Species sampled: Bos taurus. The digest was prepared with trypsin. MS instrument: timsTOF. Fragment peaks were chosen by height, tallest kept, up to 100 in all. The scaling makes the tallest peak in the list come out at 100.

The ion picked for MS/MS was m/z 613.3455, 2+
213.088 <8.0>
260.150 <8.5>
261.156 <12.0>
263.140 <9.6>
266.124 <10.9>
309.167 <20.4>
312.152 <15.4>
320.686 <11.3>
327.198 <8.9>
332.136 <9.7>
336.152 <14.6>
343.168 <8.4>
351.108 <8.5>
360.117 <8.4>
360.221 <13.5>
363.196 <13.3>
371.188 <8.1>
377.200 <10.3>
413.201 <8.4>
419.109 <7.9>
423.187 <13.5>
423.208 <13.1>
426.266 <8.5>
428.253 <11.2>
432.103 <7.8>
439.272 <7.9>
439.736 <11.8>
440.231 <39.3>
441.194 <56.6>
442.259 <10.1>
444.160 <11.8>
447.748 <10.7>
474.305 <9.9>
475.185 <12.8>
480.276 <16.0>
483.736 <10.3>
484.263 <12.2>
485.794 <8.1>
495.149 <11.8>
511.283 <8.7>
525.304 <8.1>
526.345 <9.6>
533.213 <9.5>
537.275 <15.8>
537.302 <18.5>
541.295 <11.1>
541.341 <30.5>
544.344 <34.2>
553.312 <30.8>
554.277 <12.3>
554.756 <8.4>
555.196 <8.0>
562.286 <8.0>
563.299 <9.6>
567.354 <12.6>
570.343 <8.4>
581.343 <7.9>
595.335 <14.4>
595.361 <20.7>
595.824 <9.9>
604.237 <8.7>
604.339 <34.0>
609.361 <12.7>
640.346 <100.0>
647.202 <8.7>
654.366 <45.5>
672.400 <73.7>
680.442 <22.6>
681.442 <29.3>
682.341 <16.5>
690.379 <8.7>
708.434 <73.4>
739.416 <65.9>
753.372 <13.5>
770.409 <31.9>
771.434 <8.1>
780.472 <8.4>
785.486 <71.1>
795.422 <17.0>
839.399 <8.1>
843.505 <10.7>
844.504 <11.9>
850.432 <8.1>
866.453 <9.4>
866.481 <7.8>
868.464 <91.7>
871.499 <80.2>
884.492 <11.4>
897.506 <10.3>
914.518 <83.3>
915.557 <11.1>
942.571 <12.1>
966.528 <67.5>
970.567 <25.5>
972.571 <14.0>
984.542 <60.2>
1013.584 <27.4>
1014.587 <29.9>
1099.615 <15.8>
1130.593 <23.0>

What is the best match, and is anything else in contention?
DPVEIQALVNK (confidence 99%)

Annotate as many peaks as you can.
* 213.088 = b2
* 261.156 = y2
* 312.152 = b3
* 327.198 = LVN internal
* 360.221 = y3
* 371.188 = EIQ internal
* 413.201 = a4
* 423.187 = b4-18
* 426.266 = IQAL internal
* 441.194 = b4
* 544.344 = y5
* 554.277 = b5
* 604.339 = p-18^2+
* 672.400 = y6
* 682.341 = b6
* 753.372 = b7
* 785.486 = y7
* 866.453 = b8
* 897.506 = y8-17
* 914.518 = y8
* 1013.584 = y9
* 1014.587 = y9 iso1

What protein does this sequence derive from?
LYR motif-containing protein 4 (LYRM4, Q0VCG0), residues 48 to 58.

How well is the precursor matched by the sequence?
Expected m/z 613.3430; deviation +4.1 ppm.